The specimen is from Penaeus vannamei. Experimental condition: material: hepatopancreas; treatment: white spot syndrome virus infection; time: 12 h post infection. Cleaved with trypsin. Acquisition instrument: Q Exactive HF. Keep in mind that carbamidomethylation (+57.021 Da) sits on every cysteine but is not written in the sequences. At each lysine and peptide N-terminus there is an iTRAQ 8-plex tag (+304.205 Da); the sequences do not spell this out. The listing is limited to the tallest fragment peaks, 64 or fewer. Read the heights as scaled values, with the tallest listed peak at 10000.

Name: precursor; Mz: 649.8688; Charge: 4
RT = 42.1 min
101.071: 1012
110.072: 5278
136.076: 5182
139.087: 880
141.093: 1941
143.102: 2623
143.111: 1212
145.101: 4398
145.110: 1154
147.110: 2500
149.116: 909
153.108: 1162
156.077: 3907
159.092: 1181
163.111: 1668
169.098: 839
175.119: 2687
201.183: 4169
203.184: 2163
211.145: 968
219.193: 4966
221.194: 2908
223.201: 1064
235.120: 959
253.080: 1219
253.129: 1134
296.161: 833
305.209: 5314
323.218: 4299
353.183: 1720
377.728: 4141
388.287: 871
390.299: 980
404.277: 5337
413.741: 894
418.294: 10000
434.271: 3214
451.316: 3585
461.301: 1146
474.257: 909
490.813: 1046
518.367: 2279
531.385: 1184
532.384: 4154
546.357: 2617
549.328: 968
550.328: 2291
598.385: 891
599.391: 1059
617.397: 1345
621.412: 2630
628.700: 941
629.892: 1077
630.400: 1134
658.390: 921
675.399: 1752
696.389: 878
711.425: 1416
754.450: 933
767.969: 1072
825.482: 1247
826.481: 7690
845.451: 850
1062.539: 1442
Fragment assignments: 175.119 y1, 658.390 y5, 826.481 y7, 413.741 y7²⁺, 629.892 y8²⁺, 711.425 y9²⁺, 767.969 y10²⁺, 825.482 y11²⁺, 418.294 b1, 546.357 b2, 675.399 b3, 1062.539 b7, 390.299 a1, 101.071 immonium Q, 136.076 immonium Y
Candidates:
* LQESNADLYKPALEQIR (confidence 0.99)
Modified residues: only the fixed ones
Chemical formula: C101[13C]14H190N30[15N]2O35
Calculated mass: 2595.4482 Da
Precursor mass error: -0.8 ppm
Explained intensity: 28%
Taxon: Penaeus vannamei
Order taken from the database: S4-A6, P11-A12, L13-I16